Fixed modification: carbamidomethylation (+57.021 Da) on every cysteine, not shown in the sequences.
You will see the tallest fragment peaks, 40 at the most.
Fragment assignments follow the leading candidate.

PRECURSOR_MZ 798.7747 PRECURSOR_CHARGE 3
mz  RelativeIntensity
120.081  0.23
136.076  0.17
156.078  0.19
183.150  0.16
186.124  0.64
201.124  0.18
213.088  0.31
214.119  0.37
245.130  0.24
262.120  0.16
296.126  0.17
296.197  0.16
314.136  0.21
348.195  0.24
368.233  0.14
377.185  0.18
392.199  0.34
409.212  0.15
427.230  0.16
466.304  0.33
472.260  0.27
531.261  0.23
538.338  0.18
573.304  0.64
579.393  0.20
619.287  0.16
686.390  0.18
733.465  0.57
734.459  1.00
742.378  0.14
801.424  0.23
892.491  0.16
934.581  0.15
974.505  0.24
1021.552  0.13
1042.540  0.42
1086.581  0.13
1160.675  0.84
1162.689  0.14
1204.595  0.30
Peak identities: 156.08 -> y1, 368.23 -> y3, 538.34 -> y5, 734.46 -> y7, 934.58 -> y9, 1160.68 -> y11, 214.12 -> b2, 377.19 -> b3, 531.26 -> b5-H2O, 742.38 -> b7-NH3, 186.12 -> a2, 201.12 -> int SI, 262.12 -> int FN, 296.13 -> int PES-H2O, 296.20 -> int PVV, 314.14 -> int PES, 466.30 -> int PVVAV, 472.26 -> int PIFN, 579.39 -> int PVVAVL, 686.39 -> int PIFNLT, 120.08 -> imm(F), 136.08 -> imm(Y)
Best match: NVYTAPIFNLTPESIPVVAVLH
Chance of being right: 90%
Runners-up: n/a
Chemical formula: C113H176N26O31; Bond coverage: 8 of 21; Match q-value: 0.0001; Observed mass: 2393.302 Da; Peptide ends: one end was not made by the enzyme; Order taken from the database: N1-V2, T4-T11, P12-E13, S14-I15, P16-V17, V18-A19, V20-L21

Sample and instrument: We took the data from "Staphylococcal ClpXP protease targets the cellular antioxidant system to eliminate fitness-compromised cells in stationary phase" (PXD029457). The origin of the sample is Staphylococcus aureus. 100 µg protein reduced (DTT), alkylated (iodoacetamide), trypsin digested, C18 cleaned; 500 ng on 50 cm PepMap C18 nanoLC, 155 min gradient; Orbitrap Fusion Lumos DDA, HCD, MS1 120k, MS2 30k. Proteolysis: trypsin. The experiment used Orbitrap Fusion Lumos as its mass spectrometer.